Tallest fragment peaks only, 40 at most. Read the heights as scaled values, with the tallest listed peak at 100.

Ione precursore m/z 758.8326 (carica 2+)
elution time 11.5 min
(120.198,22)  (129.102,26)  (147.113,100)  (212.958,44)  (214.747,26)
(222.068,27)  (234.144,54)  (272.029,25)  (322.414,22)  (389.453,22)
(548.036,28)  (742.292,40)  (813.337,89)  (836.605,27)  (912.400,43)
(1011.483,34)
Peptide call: ATEGM(+15.99)VVADKNC(+47.98)SK
Estimated confidence: 0.35
Peak assignments: {"129.102": "y1-H2O", "147.113": "y1", "234.144": "y2", "742.292": "y6", "813.337": "y7", "912.400": "y8", "1011.483": "y9"}

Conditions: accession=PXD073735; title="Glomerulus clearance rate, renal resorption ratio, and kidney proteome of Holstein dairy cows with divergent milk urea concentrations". Source organism: Bos taurus. The sample: strain: German Holstein; material: kidney cortex and medulla; medium: total mixed ration, 15% crude protein. Enzyme: trypsin. Source instrument: Q Exactive HF.